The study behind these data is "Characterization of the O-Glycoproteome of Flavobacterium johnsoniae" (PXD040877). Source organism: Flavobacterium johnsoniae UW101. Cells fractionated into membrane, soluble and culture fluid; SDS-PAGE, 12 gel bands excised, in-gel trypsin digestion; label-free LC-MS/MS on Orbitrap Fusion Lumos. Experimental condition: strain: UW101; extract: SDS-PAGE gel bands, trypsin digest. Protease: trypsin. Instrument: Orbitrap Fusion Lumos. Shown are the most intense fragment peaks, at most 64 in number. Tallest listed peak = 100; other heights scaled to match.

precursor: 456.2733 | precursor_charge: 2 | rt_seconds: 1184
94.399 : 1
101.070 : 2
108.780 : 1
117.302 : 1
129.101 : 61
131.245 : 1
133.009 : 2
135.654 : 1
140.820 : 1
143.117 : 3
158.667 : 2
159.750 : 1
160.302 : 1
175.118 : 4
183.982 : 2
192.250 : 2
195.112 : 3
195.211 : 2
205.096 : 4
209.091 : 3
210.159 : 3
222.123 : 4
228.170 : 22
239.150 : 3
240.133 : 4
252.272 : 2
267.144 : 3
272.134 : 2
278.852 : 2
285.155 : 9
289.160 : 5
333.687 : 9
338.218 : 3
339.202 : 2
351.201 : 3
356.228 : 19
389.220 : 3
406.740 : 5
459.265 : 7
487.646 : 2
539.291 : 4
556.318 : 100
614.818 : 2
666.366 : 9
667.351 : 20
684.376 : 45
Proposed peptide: VKQPGLNR (99%)
Modified residues: none | Elemental formula: C39H70N14O11 | Share of listed intensity explained: 65% | Backbone bonds with an ion: 6 of 7 | Order not shown by the fragments: G5-L6
Peak labels:
101.07	immonium Q
175.12	y1
210.16	b2-H2O
228.17	b2
272.13	y2-NH3
285.16	GLN internal
289.16	y2
338.22	b3-H2O
339.20	b3-NH3
356.23	b3
406.74	y7++
459.27	y4
539.29	y5-NH3
556.32	y5
667.35	y6-NH3
684.38	y6